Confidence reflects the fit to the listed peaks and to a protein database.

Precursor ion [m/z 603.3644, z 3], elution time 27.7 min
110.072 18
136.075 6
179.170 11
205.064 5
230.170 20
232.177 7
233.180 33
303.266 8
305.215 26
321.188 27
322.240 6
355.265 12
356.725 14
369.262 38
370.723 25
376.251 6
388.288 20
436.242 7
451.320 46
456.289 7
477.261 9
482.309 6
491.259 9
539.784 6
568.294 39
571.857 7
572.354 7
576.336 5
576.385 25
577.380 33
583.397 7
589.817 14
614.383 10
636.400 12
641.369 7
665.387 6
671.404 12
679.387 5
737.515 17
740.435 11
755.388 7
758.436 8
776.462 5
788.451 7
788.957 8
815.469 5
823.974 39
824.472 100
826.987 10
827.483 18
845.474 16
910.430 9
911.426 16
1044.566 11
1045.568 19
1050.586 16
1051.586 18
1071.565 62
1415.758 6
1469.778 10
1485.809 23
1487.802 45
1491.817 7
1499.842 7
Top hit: [+304.2071]-K[+304.2071]PESSGYK[+304.2071]
Estimated confidence: confident
Not ruled out: none
Modifications: a TMTpro tag on the N-terminus, a TMTpro tag on K1 and a TMTpro tag on K8 | Molecular formula: C63[13C]21H137N13[15N]6O23 | Calculated monoisotopic mass: 1807.0661 Da | Precursor mass error: +2.9 ppm | Intensity explained: 24% | Bonds covered: 6 of 7 | Source protein: Ubinuclein-1 (UBN1, Q9NPG3) | Protein positions: 754-761 | Organism: Homo sapiens | Observed mass: 1807.071 Da
Ion assignments:
110.072 18 unknown
136.075 6 imm Y
179.170 11 unknown
205.064 5 unknown
230.170 20 unknown
232.177 7 unknown
233.180 33 unknown
303.266 8 unknown
305.215 26 whole tag
321.188 27 unknown
322.240 6 unknown
355.265 12 unknown
356.725 14 unknown
369.262 38 b(1)^2
370.723 25 unknown
376.251 6 unknown
388.288 20 unknown
436.242 7 unknown
451.320 46 y(1)
456.289 7 unknown
477.261 9 unknown
482.309 6 b(3)^2
491.259 9 unknown
539.784 6 unknown
568.294 39 unknown
571.857 7 unknown
572.354 7 unknown
576.336 5 unknown
576.385 25 unknown
577.380 33 unknown
583.397 7 unknown
589.817 14 unknown
614.383 10 y(2)
636.400 12 unknown
641.369 7 unknown
665.387 6 unknown
671.404 12 y(3)
679.387 5 b(7)^2
737.515 17 b(1)
740.435 11 unknown
755.388 7 unknown
758.436 8 y(4)
776.462 5 unknown
788.451 7 unknown
788.957 8 unknown
815.469 5 unknown
823.974 39 unknown
824.472 100 unknown
826.987 10 unknown
827.483 18 unknown
845.474 16 y(5)
910.430 9 unknown
911.426 16 unknown
1044.566 11 unknown
1045.568 19 unknown
1050.586 16 unknown
1051.586 18 unknown
1071.565 62 y(7)
1415.758 6 unknown
1469.778 10 unknown
1485.809 23 unknown
1487.802 45 unknown
1491.817 7 unknown
1499.842 7 unknown

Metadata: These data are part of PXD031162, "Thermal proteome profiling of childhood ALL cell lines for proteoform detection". The sample comes from Homo sapiens. Experimental condition: material: cells; health: childhood B cell precursor acute lymphoblastic leukemia; extract: soluble protein after heat treatment; fraction: 55. The protease here was trypsin. Acquired on Q Exactive HF with HCD.